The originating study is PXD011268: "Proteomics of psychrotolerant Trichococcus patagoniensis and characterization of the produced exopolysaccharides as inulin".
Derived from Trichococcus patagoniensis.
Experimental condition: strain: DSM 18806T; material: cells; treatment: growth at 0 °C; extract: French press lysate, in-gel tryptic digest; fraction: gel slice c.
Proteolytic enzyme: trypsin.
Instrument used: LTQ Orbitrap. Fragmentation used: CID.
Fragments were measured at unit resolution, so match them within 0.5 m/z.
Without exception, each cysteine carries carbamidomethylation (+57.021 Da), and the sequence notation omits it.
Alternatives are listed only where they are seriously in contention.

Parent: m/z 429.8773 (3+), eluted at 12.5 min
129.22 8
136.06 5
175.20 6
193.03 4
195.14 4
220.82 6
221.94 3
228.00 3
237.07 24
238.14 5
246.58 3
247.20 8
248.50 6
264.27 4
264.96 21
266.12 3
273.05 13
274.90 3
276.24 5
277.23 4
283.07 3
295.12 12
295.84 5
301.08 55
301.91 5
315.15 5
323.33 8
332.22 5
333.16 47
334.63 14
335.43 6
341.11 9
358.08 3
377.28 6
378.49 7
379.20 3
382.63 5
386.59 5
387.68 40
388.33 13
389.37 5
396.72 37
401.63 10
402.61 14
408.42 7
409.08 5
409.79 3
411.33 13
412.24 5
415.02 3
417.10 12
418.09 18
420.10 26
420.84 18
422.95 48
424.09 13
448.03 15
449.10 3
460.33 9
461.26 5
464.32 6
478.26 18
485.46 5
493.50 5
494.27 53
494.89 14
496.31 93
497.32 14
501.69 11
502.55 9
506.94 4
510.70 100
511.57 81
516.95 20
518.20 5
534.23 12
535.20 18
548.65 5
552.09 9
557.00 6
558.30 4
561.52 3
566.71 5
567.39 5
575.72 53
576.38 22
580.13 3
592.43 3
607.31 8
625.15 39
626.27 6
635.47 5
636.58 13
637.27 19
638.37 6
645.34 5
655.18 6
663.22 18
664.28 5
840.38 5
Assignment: HYFSKEYGTR
Conf.: 99%
Other possibilities: -
Modifications: none
Elemental formula: C59H82N16O17
Error: +4.4 ppm
Taxon: Trichococcus patagoniensis
Observed mass: 1286.610 Da
Annotated peaks: 175.20 = y1, 276.24 = y2, 333.16 = y3, 496.31 = y4, 625.15 = y5, 840.38 = y7, 420.84 = y7(2+), 494.27 = y8(2+), 575.72 = y9(2+), 301.08 = b2, 448.03 = b3, 535.20 = b4, 663.22 = b5, 396.72 = b6(2+), 264.96 = b6(3+), 323.33 = b5-H2O(2+), 387.68 = b6-H2O(2+), 273.05 = a2, 420.10 = a3, 478.26 = b7(2+) or y4-H2O, 136.06 = imm Y, 449.10 = b3 M+1, 497.32 = y4 M+1, 626.27 = y5 M+1, 664.28 = b5 M+1